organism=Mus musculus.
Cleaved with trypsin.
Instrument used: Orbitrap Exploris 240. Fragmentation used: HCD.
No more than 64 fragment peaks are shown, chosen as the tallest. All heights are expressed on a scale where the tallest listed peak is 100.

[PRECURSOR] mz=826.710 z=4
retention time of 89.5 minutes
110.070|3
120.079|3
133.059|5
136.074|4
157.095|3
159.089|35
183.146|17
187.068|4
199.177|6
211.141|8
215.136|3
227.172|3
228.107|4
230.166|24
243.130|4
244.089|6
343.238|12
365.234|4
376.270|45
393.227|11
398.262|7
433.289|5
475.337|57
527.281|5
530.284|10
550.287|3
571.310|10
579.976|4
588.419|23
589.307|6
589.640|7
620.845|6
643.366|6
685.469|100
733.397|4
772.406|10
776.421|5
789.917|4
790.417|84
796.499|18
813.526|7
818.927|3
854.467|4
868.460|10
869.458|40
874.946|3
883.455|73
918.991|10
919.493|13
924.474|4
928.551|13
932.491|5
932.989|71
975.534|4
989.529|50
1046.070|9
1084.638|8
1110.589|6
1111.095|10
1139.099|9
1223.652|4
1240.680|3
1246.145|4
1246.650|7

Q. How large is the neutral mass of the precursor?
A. A neutral mass of 3302.811 Da follows from (m/z − 1.00728) × 4.

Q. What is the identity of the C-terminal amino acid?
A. Lysine (K).

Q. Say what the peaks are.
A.
376.270  y1
475.337  y2
588.419  y3
685.469  y4
343.238  y4^2
813.526  y5
928.551  y6
1084.638  y8
393.227  b1
530.284  b2
643.366  b3
772.406  b4
571.310  b7^2
1240.680  b8
620.845  b8^2
733.397  b11^2
790.417  b12^2
527.281  b12^3
883.455  b13^2
589.307  b13^3
932.989  b14^2
989.529  b15^2
1046.070  b16^2
1110.589  b17^2
1139.099  b18^2
1246.145  b20^2
796.499  y5-NH3
975.534  y16-NH3^2
1223.652  b8-NH3
874.946  b13-NH3^2
924.474  b14-NH3^2
365.234  a1
157.095  int GV
183.146  int PI-CO
187.068  int EG
199.177  int LI-CO
211.141  int PI
215.136  int IE-CO
227.172  int LI
243.130  int IE
244.089  int DQ
110.070  imm. H
136.074  imm. Y
159.089  imm. W
230.166  tag ion
589.640  b13^3 isotope
1111.095  b17^2 isotope
1246.650  b20^2 isotope

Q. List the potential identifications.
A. (tmt)-YHIEVNRVPAGNWVLIEGVDQPIVK(tmt) [very strong, 99%]

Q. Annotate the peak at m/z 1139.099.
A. That's b18^2 at m/z 1139.099, in other words the first 18 residues (YHIEVNRVPAGNWVLIEG), charge 2+.

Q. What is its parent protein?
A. 116 kDa U5 small nuclear ribonucleoprotein component (Eftud2, O08810), residues 536 to 560.